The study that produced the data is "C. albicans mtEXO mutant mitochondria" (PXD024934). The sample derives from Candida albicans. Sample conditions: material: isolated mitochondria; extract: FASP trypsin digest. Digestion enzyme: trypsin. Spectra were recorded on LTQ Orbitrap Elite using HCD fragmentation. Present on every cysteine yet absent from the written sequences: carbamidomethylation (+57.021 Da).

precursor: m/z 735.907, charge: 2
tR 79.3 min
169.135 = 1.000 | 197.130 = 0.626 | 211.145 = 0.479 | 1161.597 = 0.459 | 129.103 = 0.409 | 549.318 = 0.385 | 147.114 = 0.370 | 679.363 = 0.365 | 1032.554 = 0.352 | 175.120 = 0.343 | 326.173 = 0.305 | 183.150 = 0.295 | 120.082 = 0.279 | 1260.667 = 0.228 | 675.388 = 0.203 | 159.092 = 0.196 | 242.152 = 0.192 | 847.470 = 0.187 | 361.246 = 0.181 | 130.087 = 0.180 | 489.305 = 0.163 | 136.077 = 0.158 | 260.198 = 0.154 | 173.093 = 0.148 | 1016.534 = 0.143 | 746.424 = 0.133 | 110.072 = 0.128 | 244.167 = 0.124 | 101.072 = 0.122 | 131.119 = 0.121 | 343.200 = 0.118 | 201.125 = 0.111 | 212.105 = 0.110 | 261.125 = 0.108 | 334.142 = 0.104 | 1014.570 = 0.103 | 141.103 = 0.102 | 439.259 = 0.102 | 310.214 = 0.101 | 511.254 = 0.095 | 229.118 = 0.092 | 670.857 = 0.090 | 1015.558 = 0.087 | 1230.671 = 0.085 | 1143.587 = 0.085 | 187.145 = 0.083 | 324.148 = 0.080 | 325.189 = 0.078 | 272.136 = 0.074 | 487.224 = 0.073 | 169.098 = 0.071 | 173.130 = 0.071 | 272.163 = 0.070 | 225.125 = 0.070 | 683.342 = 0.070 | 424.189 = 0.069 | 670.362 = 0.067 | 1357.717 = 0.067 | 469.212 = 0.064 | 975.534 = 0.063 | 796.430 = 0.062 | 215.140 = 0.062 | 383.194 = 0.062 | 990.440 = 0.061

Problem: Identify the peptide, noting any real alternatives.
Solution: IPVEGQTAWQTLK
Reliability: secure

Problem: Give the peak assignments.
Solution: 147.114 = y1, 260.198 = y2, 361.246 = y3, 489.305 = y4, 675.388 = y5, 746.424 = y6, 847.470 = y7, 975.534 = y8, 1032.554 = y9, 1161.597 = y10, 1260.667 = y11, 1357.717 = y12, 679.363 = y12²⁺, 211.145 = b2, 310.214 = b3, 439.259 = b4, 796.430 = b8, 129.103 = y1-H2O, 130.087 = y1-NH3, 1143.587 = y10-H2O, 670.362 = y12-H2O²⁺, 183.150 = a2, 169.135 = internal PV-CO, 173.093 = internal TA, 187.145 = internal TL-CO, 197.130 = internal PV, 201.125 = internal VE-CO, 215.140 = internal TL, 229.118 = internal VE, 325.189 = internal QTL-H2O, 326.173 = internal PVE, 343.200 = internal QTL, 383.194 = internal PVEG, 511.254 = internal PVEGQ, 101.072 = immonium Q, 159.092 = immonium W, 670.857 = y12-H2O²⁺+i

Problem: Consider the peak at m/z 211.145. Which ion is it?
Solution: The identity of the m/z 211.145 peak is b2: the first 2 residues (IP), charge 1+.